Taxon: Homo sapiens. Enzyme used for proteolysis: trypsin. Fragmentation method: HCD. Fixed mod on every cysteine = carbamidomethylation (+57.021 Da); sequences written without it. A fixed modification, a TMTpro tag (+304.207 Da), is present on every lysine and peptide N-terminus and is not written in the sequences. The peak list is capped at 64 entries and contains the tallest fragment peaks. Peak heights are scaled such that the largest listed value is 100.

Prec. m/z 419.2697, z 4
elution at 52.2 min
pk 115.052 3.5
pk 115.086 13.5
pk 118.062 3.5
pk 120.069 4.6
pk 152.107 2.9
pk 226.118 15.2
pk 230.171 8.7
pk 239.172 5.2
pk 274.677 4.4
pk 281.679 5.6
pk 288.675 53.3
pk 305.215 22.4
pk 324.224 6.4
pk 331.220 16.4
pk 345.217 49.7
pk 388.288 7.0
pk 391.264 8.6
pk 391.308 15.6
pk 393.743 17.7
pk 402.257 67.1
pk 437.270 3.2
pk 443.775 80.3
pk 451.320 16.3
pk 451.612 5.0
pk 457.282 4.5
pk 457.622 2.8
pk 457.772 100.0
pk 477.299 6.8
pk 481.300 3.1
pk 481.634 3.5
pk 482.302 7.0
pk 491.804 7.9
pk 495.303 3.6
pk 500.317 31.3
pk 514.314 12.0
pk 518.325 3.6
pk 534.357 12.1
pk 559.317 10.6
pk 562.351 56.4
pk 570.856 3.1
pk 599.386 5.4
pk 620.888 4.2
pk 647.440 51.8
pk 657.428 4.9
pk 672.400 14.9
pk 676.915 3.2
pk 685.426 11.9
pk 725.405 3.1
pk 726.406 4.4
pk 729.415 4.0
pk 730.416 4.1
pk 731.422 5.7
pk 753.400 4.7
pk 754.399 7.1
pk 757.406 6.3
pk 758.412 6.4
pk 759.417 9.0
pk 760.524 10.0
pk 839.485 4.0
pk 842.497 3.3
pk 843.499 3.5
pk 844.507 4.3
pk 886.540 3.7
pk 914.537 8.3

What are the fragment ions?
mz,ion
451.320,y1 +K
534.357,y2 +T[-18.0106]
647.440,y3 +L
324.224,y3++
760.524,y4 +I
288.675,b2++ +DR
345.217,b3++ +I
393.743,b4++ +P
914.537,b5 +Q
457.772,b5++
514.314,b6++ +I
570.856,b7++ +L
559.317,b2-NH3
672.400,b3-NH3
886.540,a5
226.118,internal PQ
495.303,internal RIPQ
305.215,whole tag

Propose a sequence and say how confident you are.
  DRIPQILT[-18.0106]K (90%)

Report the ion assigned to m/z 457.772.
Ion: b5++. m/z: 457.772. Corresponds to the first 5 residues (DRIPQ), charge 2+.